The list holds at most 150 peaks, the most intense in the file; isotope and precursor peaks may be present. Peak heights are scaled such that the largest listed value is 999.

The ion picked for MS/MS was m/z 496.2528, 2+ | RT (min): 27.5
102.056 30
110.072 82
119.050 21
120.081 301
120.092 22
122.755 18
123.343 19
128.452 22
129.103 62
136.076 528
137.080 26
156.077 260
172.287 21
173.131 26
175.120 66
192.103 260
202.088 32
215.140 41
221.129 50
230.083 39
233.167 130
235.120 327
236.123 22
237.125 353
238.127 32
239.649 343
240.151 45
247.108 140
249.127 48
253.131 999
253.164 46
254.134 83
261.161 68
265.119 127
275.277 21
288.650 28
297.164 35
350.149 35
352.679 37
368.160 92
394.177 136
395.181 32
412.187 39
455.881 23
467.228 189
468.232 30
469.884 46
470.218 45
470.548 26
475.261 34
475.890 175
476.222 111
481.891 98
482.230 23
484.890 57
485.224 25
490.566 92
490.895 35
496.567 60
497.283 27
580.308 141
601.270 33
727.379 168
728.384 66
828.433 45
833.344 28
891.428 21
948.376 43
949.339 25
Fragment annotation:
253.13,y2
136.08,imm(Y)
237.13,a2
235.12,y2-H2O
120.08,imm(F)
156.08,y1
467.23,y4
727.38,y6
580.31,y5
247.11,b2-H2O
394.18,b3-H2O
233.17,int. FI-CO
265.12,b2
368.16,y3
254.13,y2 iso1
110.07,imm(H)
261.16,int. FI
728.38,y6 iso1
828.43,y7
412.19,b3
350.15,y3-H2O
475.26,int. FIVD
238.13,a2 iso1
395.18,b3-H2O iso1
468.23,y4 iso1
137.08,imm(Y) iso1
236.12,y2-H2O iso1
Plausible peptides:
#1 YTFIVDPH | 99%
PTMs: none
Calculated monoisotopic mass: 990.4811 Da
Mass error: +10.0 ppm
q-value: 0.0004
Protein: Large ribosomal subunit protein uL23 (rplW, A0A1M6G810)
Precursor neutral mass: 990.491 Da

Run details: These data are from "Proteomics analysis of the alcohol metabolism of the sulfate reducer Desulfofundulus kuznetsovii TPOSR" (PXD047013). Sample origin: Desulfofundulus sp. TPOSR. Recorded for this sample: strain: TPOSR (DSM 110707); genome: GCF_011393055.1; material: cells; time: mid-exponential phase. Protease used: trypsin. Instrument: Orbitrap Exploris 480; fragmentation: HCD.